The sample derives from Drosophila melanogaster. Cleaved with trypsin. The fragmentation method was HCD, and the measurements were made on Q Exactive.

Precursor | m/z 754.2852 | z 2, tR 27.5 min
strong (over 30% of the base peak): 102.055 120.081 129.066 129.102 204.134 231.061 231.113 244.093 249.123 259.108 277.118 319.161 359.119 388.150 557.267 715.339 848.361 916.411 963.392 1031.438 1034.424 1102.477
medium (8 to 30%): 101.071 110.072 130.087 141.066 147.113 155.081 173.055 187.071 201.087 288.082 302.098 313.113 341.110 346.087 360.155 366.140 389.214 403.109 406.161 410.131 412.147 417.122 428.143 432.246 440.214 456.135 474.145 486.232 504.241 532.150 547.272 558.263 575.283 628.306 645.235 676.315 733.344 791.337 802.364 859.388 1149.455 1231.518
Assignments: 147.113 is y1; 204.134 is y2; 319.161 is y3; 432.246 is y4; 547.272 is y5; 676.315 is y6; 791.337 is y7; 848.361 is y8; 963.392 is y9; 1034.424 is y10; 1149.455 is y11; 129.066 is b2; 244.093 is b3; 359.119 is b4; 474.145 is b5; 129.102 is y1-H2O; 130.087 is y1-NH3; 341.110 is b4-H2O; 456.135 is b5-H2O; 101.071 is a2; 288.082 is internal GDD; 302.098 is internal DDA; 346.087 is internal DDD; 403.109 is internal GDDD; 417.122 is internal DDDA; 102.055 is Imm-E
Proposed peptide: AGDDDADGDEDIDGK
Confidence: almost certain
Modifications: none | Mass error: -2.4 ppm | Matched intensity: 43% | Backbone bonds with an ion: 13 of 14 | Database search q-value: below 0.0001 | Protein's organism: Drosophila melanogaster | Observed mass: 1506.556 Da | Order not fixed by the main ion series: A1-G2